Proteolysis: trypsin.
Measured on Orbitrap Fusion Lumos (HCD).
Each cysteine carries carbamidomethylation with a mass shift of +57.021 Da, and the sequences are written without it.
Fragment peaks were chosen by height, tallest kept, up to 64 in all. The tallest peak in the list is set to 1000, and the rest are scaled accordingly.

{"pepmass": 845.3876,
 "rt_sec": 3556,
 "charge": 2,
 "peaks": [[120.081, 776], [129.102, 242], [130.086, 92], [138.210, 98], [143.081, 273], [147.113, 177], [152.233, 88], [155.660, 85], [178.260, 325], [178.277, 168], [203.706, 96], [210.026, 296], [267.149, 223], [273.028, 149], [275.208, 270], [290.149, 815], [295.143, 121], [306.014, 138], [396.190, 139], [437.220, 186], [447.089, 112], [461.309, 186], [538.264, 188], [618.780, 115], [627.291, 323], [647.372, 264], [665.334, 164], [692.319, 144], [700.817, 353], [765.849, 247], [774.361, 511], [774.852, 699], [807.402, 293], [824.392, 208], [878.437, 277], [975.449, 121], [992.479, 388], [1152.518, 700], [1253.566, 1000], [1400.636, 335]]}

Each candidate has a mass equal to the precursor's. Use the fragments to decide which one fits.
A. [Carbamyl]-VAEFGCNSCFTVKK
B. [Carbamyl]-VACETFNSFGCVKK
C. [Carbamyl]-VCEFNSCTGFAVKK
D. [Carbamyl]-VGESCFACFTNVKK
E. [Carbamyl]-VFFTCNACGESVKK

E
Matched b and y ions stand at 4 for A, 4 for B, 4 for C, 4 for D and 17 for E.

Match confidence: high
Labelled peaks:
- 120.081: immonium F
- 129.102: y1-H2O
- 130.086: y1-NH3
- 143.081: b1
- 147.113: y1
- 267.149: int. FF-CO
- 275.208: y2
- 290.149: b2
- 295.143: int. FF
- 396.190: int. FFT
- 437.220: b3
- 461.309: y4
- 538.264: b4
- 618.780: y11-NH3++
- 627.291: y11++
- 647.372: y6
- 700.817: y12++
- 765.849: y13-NH3++
- 774.361: y13++
- 807.402: y7
- 878.437: y8
- 975.449: y9-NH3
- 992.479: y9
- 1152.518: y10
- 1253.566: y11
- 1400.636: y12